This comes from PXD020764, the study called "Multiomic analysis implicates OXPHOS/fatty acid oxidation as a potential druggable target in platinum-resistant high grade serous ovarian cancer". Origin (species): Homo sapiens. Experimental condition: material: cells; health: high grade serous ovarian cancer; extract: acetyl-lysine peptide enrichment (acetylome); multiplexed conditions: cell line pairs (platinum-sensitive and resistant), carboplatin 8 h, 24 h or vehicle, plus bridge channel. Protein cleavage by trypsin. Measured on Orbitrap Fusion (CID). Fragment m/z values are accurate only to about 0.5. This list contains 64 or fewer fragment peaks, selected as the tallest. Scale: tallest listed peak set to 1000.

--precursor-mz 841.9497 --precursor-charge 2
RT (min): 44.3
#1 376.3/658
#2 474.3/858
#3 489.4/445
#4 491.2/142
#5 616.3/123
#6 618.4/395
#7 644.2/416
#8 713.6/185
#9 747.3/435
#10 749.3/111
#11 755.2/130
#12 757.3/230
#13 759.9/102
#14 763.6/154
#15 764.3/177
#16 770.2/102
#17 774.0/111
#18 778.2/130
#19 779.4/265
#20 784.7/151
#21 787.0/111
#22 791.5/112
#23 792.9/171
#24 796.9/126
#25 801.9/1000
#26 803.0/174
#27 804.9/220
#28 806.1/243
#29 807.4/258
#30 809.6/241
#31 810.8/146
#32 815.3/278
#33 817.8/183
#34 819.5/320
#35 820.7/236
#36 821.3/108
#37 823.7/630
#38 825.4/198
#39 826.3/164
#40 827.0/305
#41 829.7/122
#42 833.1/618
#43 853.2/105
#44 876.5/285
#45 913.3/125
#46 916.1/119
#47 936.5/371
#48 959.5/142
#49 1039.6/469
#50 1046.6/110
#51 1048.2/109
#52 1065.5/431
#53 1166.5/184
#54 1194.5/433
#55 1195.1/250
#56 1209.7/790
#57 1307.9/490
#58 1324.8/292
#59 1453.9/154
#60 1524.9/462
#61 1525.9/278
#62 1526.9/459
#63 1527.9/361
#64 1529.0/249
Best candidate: (tmt)-EDK(ac)YEEEIK(tmt)
Reliability: confident, 99%
Chemical formula: C69[13C]8H121N13[15N]2O26; Error: +1.9 ppm; Share of listed intensity explained: 42%; Cleavages seen: 8 of 8; Measured neutral mass: 1681.885 Da; Order not fixed by the main ion series: none
Fragment matches:
376.3	y1+
474.3	b2+
489.4	y2+
616.3	a3+
618.4	y3+
644.2	b3+
747.3	y4+
779.4	a4+
807.4	b4+
833.1	precursor-H2O++
876.5	y5+
936.5	b5+
1039.6	y6+
1065.5	b6+
1194.5	b7+
1209.7	y7+
1324.8	y8+